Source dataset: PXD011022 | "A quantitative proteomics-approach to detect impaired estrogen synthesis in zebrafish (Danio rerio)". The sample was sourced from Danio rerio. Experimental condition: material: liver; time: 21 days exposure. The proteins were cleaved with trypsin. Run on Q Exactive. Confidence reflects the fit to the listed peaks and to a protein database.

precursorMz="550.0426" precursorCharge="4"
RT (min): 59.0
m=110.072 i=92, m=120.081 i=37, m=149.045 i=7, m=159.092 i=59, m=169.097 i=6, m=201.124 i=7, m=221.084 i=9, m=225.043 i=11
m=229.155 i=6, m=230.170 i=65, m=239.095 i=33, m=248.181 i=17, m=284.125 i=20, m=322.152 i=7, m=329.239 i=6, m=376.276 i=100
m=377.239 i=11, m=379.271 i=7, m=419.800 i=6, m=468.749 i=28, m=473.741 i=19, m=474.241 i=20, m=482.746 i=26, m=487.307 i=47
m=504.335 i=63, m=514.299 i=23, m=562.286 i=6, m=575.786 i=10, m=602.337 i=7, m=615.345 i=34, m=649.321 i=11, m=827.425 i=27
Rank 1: (+229.16)-FHTPDHWFPADLQK(+229.16) (confidence 99%)
Mods: a TMT 6/10/11-plex tag on the N-terminus and a TMT 6/10/11-plex tag on K14; Elemental formula: C99[13C]8H151N23[15N]2O25; Error: -5.0 ppm; Explained intensity: 81%; Species: Danio rerio; Neutral mass: 2196.141 Da; Residues the ladder does not order: P4-D5, P9-L12
Peaks accounted for: imm H = 110.07, imm F = 120.08, imm W = 159.09, int PA = 169.10, intact tag = 230.17, int PAD = 284.13, y1 = 376.28, b1 = 377.24, b6-18^2+ = 473.74, b6-18^2+ isotope = 474.24, b6^2+ = 482.75, y2-17 = 487.31, y2 = 504.34, b2 = 514.30, b7^2+ = 575.79, b3 = 615.35, b8^2+ = 649.32, b5 = 827.43